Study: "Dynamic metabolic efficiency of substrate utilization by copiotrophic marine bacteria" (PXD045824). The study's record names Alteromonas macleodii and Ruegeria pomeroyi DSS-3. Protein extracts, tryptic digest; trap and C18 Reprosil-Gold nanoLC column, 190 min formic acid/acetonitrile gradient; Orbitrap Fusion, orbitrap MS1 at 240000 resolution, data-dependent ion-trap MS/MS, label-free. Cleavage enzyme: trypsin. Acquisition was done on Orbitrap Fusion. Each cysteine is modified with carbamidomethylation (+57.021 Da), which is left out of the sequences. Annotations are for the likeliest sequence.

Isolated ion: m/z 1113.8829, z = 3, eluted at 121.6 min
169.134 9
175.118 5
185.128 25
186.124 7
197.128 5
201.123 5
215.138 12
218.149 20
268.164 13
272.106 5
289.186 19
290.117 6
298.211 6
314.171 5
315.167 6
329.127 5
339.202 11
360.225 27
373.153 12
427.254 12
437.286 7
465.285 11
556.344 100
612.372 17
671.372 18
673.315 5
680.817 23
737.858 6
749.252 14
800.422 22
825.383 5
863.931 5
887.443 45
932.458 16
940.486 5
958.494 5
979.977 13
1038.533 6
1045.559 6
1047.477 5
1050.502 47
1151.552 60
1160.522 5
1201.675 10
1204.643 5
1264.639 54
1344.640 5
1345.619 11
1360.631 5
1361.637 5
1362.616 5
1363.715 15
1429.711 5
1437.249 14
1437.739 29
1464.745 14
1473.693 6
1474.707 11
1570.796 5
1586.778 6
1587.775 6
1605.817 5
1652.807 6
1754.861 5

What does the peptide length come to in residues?
32 residues in total.

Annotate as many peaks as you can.
169.134 = int. PV-CO, 185.128 = b2, 186.124 = int. GK, 197.128 = int. PV, 201.123 = y2-NH3, 215.138 = int. LT, 218.149 = y2, 268.164 = int. PVA, 272.106 = int. TGM-H2O, 289.186 = y3, 290.117 = int. TGM, 298.211 = b3, 314.171 = int. ALE, 315.167 = int. EGK, 329.127 = int. PCA, 339.202 = int. PVAA, 360.225 = y4, 427.254 = b4, 556.344 = y6, 612.372 = b6, 671.372 = y7, 680.817 = b13++, 800.422 = y8, 863.931 = b17-H2O++, 887.443 = y9, 940.486 = b9, 979.977 = b19-H2O++, 1038.533 = b20++, 1050.502 = y10, 1151.552 = y11, 1264.639 = y12, 1360.631 = b13, 1361.637 = b13 13C, 1363.715 = y13, 1464.745 = y14, 1473.693 = b14, 1586.778 = b15, 1587.775 = b15 13C, 1652.807 = y16

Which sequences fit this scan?
IALEGKPCASM[Oxidation]ADLLTGMTVLTYSEDPVAAAK - very strong, 99%

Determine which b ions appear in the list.
b2, b3, b4, b6, b9, b13, b14, b15 and b20.

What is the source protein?
Large ribosomal subunit protein uL10 (rplJ, Q5LMQ3, Ruegeria pomeroyi), residues 60 to 91.